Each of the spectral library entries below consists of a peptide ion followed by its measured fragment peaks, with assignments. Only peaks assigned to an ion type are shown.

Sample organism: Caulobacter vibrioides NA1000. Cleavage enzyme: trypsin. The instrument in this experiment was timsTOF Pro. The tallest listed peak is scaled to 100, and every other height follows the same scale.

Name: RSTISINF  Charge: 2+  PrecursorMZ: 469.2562
x=280.129, height=4.4, ion=y2 | x=328.157, height=2.8, ion=b3-NH3 | x=458.273, height=30.3, ion=b4 | x=460.752, height=3.6, ion=prec-NH3++ | x=517.309, height=8.2, ion=a5 | x=527.293, height=31.2, ion=b5-H2O | x=545.302, height=100.0, ion=b5 | x=575.315, height=2.7, ion=y5-H2O |
x=630.390, height=31.2, ion=a6 | x=640.383, height=2.7, ion=b6-H2O | x=658.388, height=75.8, ion=b6 | x=744.441, height=14.6, ion=a7 | x=772.431, height=32.5, ion=b7
Confidence: confident, 99%

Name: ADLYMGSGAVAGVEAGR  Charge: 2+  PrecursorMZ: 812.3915
x=232.143, height=4.1, ion=y2 | x=300.156, height=31.4, ion=b3 | x=303.173, height=4.4, ion=y3 | x=432.219, height=43.3, ion=y4 | x=435.224, height=18.9, ion=y10-NH3++ | x=463.217, height=26.9, ion=b4 | x=581.288, height=5.0, ion=y13++ | x=588.310, height=49.2, ion=y6 |
x=594.260, height=36.3, ion=b5 | x=623.287, height=7.0, ion=a6 | x=651.273, height=10.2, ion=b6 | x=659.347, height=55.3, ion=y7 | x=662.820, height=9.1, ion=y14++ | x=663.324, height=12.3, ion=y14++ 13C | x=719.365, height=6.3, ion=y15++ | x=720.301, height=12.2, ion=b7-H2O |
x=758.425, height=32.8, ion=y8 | x=795.333, height=6.9, ion=b8 | x=803.390, height=12.9, ion=prec-H2O++ | x=829.459, height=10.3, ion=y9 | x=866.371, height=24.9, ion=b9 | x=886.476, height=48.8, ion=y10 | x=965.443, height=20.6, ion=b10 | x=973.501, height=25.0, ion=y11 |
x=1018.460, height=7.6, ion=b11-H2O | x=1030.527, height=100.0, ion=y12 | x=1093.477, height=4.1, ion=b12 | x=1161.572, height=44.5, ion=y13
Confidence: confident, 99%

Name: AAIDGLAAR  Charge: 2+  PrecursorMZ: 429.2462
x=242.150, height=1.6, ion=internal GLA | x=246.158, height=1.2, ion=y2 | x=286.138, height=2.9, ion=internal IDG | x=300.166, height=2.7, ion=y3-NH3 | x=317.194, height=6.9, ion=y3 | x=357.176, height=2.1, ion=internal AIDG | x=371.192, height=1.0, ion=b4 | x=470.269, height=1.5, ion=y5-NH3 |
x=487.298, height=54.3, ion=y5 | x=584.316, height=4.1, ion=y6-H2O | x=585.300, height=3.9, ion=y6-NH3 | x=602.325, height=100.0, ion=y6 | x=697.396, height=1.8, ion=y7-H2O | x=715.409, height=29.8, ion=y7 | x=786.446, height=7.2, ion=y8
Confidence: confident, 99%